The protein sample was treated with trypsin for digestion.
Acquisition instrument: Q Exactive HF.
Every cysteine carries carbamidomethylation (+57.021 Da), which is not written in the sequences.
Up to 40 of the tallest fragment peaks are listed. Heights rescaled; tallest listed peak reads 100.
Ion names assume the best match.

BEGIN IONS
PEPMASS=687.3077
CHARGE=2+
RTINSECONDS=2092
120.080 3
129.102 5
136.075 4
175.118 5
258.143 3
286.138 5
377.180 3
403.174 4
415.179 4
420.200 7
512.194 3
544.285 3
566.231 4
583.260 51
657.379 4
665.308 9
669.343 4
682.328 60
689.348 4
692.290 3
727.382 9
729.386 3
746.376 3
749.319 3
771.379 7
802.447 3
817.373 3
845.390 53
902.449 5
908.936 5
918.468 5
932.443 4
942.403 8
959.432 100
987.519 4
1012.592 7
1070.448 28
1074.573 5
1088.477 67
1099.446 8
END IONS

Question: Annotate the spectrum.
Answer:
175.118 y1 +R
420.200 y3 +NM
583.260 y4 +Y
682.328 y5 +V
845.390 y6 +Y
959.432 y7 +N
1088.477 y8 +E
286.138 b3 +N(deam)GL
415.179 b4 +E
692.290 b6 +NY
403.174 y3-NH3
566.231 y4-NH3
665.308 y5-NH3
942.403 y7-NH3
512.194 b5-NH3
258.143 a3
377.180 internal-NYV
136.075 imm Y

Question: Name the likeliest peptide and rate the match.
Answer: N(deam)GLENYVYNMR, 0.98